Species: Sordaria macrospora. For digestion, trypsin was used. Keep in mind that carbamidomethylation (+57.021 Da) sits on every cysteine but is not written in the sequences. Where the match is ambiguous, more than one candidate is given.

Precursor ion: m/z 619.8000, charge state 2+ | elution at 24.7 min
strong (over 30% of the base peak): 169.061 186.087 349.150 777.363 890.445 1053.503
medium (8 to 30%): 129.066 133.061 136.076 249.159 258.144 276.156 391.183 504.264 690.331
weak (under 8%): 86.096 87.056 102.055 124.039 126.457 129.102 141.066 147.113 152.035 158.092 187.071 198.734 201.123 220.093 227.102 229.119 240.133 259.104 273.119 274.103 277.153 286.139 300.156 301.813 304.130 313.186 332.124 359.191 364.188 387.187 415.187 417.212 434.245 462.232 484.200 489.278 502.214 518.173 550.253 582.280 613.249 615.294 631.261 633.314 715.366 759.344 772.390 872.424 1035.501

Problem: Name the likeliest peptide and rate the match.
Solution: GQYISGEIDEK
Estimated confidence: confident
Could also be: none found

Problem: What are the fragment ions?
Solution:
| m/z | ion |
|---|---|
| 86.096 | L/I immonium |
| 102.055 | E immonium |
| 129.102 | y1-H2O |
| 136.076 | Y immonium |
| 147.113 | y1 |
| 158.092 | a2 |
| 169.061 | b2-NH3 |
| 186.087 | b2 |
| 187.071 | internal GE |
| 201.123 | internal IS |
| 229.119 | internal ID |
| 249.159 | internal YI-CO |
| 258.144 | y2-H2O |
| 274.103 | internal SGE |
| 276.156 | y2 |
| 277.153 | internal YI |
| 300.156 | internal GEI |
| 332.124 | b3-NH3 |
| 349.150 | b3 |
| 364.188 | internal YIS |
| 387.187 | internal ISGE |
| 391.183 | y3 |
| 462.232 | b4 |
| 504.264 | y4 |
| 582.280 | y10-H2O(2+) |
| 615.294 | y5-H2O |
| 633.314 | y5 |
| 690.331 | y6 |
| 759.344 | y7-H2O |
| 777.363 | y7 |
| 872.424 | y8-H2O |
| 890.445 | y8 |
| 1035.501 | y9-H2O |
| 1053.503 | y9 |

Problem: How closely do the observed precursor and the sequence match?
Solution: The calculated m/z equals 619.7986; accordingly, the error equals +2.3 ppm.

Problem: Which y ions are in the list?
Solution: y1, y2, y3, y4, y5, y6, y7, y8 and y9.

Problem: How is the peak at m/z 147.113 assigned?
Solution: m/z: 147.113 | Ion: y1 | Description: the last residue (K), charge 1+